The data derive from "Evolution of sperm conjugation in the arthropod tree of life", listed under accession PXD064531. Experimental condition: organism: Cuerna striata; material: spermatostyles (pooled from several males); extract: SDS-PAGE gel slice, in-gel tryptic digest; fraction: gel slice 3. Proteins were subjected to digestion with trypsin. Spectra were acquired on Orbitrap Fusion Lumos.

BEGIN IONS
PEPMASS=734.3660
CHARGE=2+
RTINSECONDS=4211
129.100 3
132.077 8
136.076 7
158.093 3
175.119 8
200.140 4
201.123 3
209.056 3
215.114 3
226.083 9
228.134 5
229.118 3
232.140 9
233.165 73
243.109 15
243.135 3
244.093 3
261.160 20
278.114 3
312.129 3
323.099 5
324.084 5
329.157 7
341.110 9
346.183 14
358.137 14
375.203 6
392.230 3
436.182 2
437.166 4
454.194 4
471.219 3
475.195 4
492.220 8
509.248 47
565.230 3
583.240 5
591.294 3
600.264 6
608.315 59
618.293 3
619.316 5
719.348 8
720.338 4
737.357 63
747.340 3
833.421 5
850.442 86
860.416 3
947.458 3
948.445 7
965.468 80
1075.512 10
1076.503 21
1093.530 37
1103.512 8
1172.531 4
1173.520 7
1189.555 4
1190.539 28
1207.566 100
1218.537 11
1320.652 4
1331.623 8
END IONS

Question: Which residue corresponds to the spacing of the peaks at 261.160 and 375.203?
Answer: The gap is 114.043, which matches asparagine (N), residue mass 114.043.

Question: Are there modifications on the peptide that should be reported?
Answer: The answer is no.

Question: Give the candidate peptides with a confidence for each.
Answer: FINQDLEVYNGR, near certain, 99%

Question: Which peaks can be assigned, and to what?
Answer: 1207.57 is y10, 850.44 is y7, 965.47 is y8, 233.17 is a2, 737.36 is y6, 608.32 is y5, 509.25 is y4, 1093.53 is y9, 1190.54 is y10-NH3, 1076.50 is y9-NH3, 261.16 is b2, 243.11 is int NQ, 358.14 is int NQD, 346.18 is y3, 1075.51 is y9-H2O, 232.14 is y2, 719.35 is y6-H2O, 175.12 is y1, 492.22 is y4-NH3, 329.16 is y3-NH3, 136.08 is Y immonium, 948.45 is y8-NH3, 375.20 is b3, 228.13 is int IN, 833.42 is y7-NH3, 200.14 is int IN-CO, 720.34 is y6-NH3, 1189.56 is y10-H2O, 1320.65 is y11, 158.09 is y1-NH3, 947.46 is y8-H2O, 471.22 is int INQD, 618.29 is b5, 591.29 is y5-NH3, 201.12 is int DL-CO, 229.12 is int DL, 243.14 is int LE, 215.11 is y2-NH3, 244.09 is int QD, 278.11 is int YN, 860.42 is b7